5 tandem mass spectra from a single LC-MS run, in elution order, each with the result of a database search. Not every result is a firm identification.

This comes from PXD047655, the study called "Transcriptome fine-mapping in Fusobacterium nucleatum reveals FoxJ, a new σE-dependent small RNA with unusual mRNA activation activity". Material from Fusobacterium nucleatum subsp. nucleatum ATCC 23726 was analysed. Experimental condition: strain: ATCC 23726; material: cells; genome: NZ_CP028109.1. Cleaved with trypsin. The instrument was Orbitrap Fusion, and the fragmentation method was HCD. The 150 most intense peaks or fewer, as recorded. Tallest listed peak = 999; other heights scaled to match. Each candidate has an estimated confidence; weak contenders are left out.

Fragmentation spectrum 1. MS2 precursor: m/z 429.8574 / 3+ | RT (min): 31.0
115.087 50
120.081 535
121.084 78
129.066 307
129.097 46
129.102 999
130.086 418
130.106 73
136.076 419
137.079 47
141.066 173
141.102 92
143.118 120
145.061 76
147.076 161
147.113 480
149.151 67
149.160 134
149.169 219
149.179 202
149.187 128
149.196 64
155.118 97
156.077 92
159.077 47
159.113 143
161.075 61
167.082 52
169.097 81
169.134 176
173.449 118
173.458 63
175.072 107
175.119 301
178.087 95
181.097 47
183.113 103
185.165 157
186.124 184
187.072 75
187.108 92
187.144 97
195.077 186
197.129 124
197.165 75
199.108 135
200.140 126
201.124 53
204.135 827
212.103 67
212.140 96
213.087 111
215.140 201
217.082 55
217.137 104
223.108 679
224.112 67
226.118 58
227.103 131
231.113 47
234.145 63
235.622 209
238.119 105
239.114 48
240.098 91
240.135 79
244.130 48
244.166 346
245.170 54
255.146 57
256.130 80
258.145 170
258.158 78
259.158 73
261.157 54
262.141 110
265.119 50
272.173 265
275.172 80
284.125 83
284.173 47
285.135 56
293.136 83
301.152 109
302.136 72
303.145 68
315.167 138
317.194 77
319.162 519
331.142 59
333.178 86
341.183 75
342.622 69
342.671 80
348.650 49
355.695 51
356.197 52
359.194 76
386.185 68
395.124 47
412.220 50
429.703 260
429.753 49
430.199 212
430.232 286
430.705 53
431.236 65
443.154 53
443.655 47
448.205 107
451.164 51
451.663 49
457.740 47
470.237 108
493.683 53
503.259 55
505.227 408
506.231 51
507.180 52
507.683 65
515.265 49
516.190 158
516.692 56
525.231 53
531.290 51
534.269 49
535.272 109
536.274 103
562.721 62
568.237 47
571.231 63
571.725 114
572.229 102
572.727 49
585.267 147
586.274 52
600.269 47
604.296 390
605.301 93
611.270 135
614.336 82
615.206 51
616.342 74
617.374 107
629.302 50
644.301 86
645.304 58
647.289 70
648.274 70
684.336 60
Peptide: unknown

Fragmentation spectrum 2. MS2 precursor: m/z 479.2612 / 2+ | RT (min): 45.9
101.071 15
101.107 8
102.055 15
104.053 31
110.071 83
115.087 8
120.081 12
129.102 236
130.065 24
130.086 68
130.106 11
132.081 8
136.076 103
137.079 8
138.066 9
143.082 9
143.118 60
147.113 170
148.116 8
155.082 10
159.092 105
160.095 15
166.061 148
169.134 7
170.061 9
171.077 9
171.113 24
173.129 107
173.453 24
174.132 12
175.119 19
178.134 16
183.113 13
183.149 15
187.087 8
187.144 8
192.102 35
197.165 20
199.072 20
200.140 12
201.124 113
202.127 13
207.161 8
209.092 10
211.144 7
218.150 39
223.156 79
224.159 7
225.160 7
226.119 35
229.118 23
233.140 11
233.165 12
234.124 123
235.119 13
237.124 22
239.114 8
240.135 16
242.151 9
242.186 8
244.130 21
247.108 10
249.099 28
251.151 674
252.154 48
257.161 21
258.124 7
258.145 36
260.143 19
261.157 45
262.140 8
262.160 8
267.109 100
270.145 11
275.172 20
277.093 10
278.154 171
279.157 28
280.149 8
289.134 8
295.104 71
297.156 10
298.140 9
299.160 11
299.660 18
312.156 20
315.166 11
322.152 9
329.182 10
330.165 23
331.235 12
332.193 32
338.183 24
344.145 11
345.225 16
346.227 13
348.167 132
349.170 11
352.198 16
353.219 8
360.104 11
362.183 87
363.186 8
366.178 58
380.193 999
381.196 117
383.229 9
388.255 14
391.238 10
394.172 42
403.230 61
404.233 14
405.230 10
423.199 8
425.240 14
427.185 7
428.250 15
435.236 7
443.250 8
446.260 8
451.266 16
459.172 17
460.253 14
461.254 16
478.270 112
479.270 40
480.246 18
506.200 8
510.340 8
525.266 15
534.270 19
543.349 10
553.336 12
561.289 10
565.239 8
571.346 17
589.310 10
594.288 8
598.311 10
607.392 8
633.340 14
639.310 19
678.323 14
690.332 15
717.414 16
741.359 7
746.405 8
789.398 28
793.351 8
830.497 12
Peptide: HLPYTAQK (doubtful, 25%); alternatively none of these (leaning, 75%)
Ion assignments: {"147.113": "y1", "275.172": "y2", "251.151": "b2", "129.102": "y1-H2O", "130.086": "y1-NH3", "257.161": "y2-H2O", "258.145": "y2-NH3", "329.182": "y3-NH3", "297.156": "y5-NH3^2+", "233.140": "b2-H2O", "223.156": "a2", "101.071": "imm. Q", "101.107": "imm. K", "110.071": "imm. H", "136.076": "imm. Y", "130.106": "y1-H2O iso1", "137.079": "imm. Y iso1", "148.116": "y1 iso1", "224.159": "a2 iso1", "252.154": "b2 iso1"}
Looks chimeric with: AVVEDDLAK, 2+, precursor 480.26. Ions: b2 171.113, y2 218.150, y3 331.235, y4 446.260, y5 561.289, y6 690.332, y7 789.398

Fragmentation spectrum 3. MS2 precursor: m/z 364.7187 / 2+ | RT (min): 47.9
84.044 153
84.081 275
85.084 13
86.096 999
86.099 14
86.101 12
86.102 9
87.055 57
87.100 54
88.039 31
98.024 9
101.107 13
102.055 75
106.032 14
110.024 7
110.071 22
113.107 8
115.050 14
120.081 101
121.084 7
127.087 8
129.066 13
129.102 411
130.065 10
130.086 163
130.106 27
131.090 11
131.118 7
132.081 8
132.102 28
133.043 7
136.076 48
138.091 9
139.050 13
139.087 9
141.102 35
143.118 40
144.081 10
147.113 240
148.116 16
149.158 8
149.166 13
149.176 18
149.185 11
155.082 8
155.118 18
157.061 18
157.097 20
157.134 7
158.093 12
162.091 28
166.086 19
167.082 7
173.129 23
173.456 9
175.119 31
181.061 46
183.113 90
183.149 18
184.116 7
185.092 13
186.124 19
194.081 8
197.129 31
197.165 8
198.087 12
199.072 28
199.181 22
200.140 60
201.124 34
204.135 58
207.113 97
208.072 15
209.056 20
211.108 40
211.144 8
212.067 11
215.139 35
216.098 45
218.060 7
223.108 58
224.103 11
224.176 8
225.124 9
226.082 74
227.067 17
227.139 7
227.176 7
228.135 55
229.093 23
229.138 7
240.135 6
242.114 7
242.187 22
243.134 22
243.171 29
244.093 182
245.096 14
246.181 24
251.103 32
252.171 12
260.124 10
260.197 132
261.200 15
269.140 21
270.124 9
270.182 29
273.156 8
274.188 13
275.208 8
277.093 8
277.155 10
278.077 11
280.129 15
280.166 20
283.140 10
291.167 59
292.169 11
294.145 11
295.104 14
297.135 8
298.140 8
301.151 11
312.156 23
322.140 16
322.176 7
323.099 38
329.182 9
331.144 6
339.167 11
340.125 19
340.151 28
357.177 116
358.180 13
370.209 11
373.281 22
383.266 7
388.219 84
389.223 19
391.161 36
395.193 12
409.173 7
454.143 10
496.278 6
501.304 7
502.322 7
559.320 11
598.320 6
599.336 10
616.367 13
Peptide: LNLPSGK (leaning, 80%); alternatively none of these (doubtful, 20%)
Ion assignments: {"147.113": "y1", "204.135": "y2", "291.167": "y3", "388.219": "y4", "501.304": "y5", "228.135": "b2", "129.102": "y1-H2O", "130.086": "y1-NH3", "186.124": "y2-H2O", "273.156": "y3-H2O", "370.209": "y4-H2O", "598.320": "y6-NH3", "211.108": "b2-NH3", "200.140": "a2", "224.103": "PSG-H2O internal", "242.114": "PSG internal", "84.081": "imm. K-NH3", "86.096": "imm. L/I", "87.055": "imm. N", "101.107": "imm. K", "85.084": "imm. K-NH3 iso1", "130.106": "y1-H2O iso1", "131.090": "y1-NH3 iso1", "148.116": "y1 iso1", "229.138": "b2 iso1", "292.169": "y3 iso1", "389.223": "y4 iso1"}

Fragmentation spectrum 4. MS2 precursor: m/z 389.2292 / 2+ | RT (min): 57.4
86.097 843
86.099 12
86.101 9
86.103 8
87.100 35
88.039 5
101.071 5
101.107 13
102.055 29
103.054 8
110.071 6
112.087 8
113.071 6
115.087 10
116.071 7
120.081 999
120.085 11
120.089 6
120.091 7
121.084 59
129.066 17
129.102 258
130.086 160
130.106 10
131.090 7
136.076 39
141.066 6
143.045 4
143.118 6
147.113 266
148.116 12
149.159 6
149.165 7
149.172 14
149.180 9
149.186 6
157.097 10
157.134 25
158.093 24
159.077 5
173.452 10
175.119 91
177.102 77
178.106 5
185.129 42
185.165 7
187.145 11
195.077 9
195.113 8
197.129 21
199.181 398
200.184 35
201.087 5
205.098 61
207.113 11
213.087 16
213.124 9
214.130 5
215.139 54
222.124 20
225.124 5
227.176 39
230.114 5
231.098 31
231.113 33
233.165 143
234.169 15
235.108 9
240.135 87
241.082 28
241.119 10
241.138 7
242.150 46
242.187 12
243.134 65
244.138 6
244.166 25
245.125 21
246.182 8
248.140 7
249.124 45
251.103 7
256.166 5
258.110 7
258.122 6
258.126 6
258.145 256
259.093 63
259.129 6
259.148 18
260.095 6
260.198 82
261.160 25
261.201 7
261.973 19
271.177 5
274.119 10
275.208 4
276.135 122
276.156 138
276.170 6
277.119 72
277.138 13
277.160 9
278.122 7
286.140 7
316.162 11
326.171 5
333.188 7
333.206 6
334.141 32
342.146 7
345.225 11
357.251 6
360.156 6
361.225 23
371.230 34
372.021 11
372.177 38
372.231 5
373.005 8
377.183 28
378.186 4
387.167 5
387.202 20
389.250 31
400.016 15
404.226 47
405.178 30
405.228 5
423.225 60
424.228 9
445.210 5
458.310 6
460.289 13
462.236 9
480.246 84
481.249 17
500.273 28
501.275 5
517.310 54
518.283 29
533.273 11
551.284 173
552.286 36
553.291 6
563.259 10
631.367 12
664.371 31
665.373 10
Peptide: LIAGFEK (fairly confident, 90%)
Chemical formula: C37H60N8O10
Ion assignments: {"147.113": "y1", "276.156": "y2", "423.225": "y3", "480.246": "y4", "551.284": "y5", "664.371": "y6", "227.176": "b2", "129.102": "y1-H2O", "130.086": "y1-NH3", "258.145": "y2-H2O", "259.129": "y2-NH3", "462.236": "y4-H2O", "533.273": "y5-H2O", "199.181": "a2", "101.071": "AG-CO internal", "129.066": "AG internal", "157.134": "IA-CO internal", "177.102": "GF-CO internal", "185.129": "IA internal", "205.098": "GF internal", "242.150": "IAG internal", "249.124": "FE-CO internal", "276.135": "AGF internal", "277.119": "FE internal", "334.141": "GFE internal", "405.178": "AGFE internal", "86.097": "imm. L/I", "101.107": "imm. K", "102.055": "imm. E", "120.081": "imm. F", "130.106": "y1-H2O iso1", "131.090": "y1-NH3 iso1", "148.116": "y1 iso1", "178.106": "GF-CO internal iso1", "200.184": "a2 iso1", "259.148": "y2-H2O iso1", "278.122": "FE internal iso1", "424.228": "y3 iso1", "481.249": "y4 iso1", "552.286": "y5 iso1", "553.291": "y5 iso2", "665.373": "y6 iso1"}

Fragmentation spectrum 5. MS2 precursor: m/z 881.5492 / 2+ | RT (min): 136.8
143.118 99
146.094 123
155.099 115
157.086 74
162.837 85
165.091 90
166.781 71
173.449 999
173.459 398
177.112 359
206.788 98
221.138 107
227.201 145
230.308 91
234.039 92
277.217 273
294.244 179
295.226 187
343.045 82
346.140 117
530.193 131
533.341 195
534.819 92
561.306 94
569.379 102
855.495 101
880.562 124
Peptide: no reliable match